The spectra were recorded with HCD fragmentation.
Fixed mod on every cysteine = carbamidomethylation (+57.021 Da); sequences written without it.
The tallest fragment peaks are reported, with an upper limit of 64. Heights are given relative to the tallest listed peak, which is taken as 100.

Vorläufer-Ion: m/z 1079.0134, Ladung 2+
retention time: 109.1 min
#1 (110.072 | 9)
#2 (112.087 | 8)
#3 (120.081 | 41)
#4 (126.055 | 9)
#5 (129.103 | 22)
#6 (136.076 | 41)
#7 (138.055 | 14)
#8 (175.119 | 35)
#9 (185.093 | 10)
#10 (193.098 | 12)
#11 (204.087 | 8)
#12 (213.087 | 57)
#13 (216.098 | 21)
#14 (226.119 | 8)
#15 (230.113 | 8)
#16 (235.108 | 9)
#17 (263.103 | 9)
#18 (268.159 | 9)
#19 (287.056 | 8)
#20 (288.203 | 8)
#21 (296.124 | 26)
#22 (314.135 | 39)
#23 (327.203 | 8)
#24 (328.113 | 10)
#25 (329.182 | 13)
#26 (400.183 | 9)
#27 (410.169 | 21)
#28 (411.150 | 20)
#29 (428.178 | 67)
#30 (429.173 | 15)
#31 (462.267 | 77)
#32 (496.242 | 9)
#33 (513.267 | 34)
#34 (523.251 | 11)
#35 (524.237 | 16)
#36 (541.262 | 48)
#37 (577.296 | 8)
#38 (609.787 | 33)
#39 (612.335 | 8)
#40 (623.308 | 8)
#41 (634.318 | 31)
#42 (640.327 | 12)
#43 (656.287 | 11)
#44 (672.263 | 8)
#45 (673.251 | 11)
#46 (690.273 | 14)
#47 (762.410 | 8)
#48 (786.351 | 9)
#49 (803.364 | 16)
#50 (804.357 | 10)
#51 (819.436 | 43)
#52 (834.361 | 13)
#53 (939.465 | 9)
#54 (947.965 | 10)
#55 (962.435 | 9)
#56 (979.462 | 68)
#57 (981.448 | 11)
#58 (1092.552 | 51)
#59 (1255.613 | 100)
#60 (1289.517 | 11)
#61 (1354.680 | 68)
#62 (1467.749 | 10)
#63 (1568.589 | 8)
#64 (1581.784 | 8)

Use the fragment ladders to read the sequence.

Neutral precursor mass: 2156.012 Da, from m/z 1079.0134 at charge 2+.

y ladder, starting at 19.018 for water plus a proton, read from the C-terminus:
y1 175.119: +156.101 = R
y2 288.203: +113.084 = L/I
y4 462.267: +174.064 = a mass that would fit S + S
y5 577.296: +115.029 = D
y6 634.318: +57.022 = G
y7 762.410: +128.092 = K
y8 819.436: +57.026 = G
y9 979.462: +160.026 = C(+57.02)
y10 1092.552: +113.090 = L/I
y11 1255.613: +163.061 = Y
y12 1354.680: +99.067 = V
y13 1467.749: +113.069 = L/I
From the last y ion up to MH+: 689.27 = a gap of unknown composition

b ions, from the N-terminus, starting at a proton (1.007):
b2 263.103: +262.096 = tentatively D + F, or M + M, order unknown
b(n) 690.273: +427.170 = a gap of unknown composition
b(n) 803.364: +113.091 = L/I

Together the steps give <gap 262.096><gap 427.170>LVYLCGKGD<gap 174.064>LR, with each open stretch written as its mass. Each L may be isoleucine.

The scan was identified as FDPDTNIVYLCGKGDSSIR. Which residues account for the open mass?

262.096 Da is FD, whose residues add up to 262.095.
427.170 Da is PDTN, whose residues add up to 427.170.
174.064 Da is SS, whose residues add up to 174.064.
The whole peptide comes to 2156.021 Da, against 2156.012 measured.

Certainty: 99%
What each peak is:
175.119 y1
288.203 y2
462.267 y4
577.296 y5
634.318 y6
762.410 y7
819.436 y8
979.462 y9
1092.552 y10
1255.613 y11
1354.680 y12
1467.749 y13
947.965 y17^2
263.103 b2
690.273 b6
803.364 b7
962.435 y9-NH3
939.465 y17-NH3^2
672.263 b6-H2O
673.251 b6-NH3
235.108 a2
185.093 internal DP-CO
213.087 internal DP
216.098 internal TN
296.124 internal PDT-H2O
314.135 internal PDT
327.203 internal NIV
328.113 internal DPD
329.182 internal TNI
428.178 internal PDTN
541.262 internal PDTNI
640.327 internal PDTNIV
112.087 imm(R-NH3)
120.081 imm(F)
136.076 imm(Y)